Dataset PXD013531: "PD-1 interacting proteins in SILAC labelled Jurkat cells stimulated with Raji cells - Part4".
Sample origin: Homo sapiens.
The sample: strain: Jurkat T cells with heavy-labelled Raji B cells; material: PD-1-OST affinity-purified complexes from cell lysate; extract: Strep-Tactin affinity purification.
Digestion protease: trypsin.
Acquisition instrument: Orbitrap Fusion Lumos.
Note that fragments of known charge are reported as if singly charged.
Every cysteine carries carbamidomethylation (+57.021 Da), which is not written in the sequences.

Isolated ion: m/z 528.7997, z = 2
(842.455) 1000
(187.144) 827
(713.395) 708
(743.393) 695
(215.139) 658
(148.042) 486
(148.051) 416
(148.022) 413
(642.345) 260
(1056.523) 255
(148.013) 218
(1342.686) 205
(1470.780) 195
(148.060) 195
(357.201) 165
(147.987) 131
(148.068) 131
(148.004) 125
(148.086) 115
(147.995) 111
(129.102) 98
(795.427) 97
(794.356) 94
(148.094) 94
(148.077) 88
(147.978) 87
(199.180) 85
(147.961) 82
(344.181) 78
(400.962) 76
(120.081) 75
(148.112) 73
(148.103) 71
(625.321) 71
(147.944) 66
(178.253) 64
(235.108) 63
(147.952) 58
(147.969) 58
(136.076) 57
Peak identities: 642.345 y5; 743.393 y6 +T; 842.455 y7 +V; 215.139 b2 +TL; 625.321 y5-17; 187.144 a2; 344.181 internal-TLE
Top candidate: TLVTLEQSR[+10.0083]
Estimated confidence: 55%
Alternatives: none
Precursor neutral mass: 1055.585 Da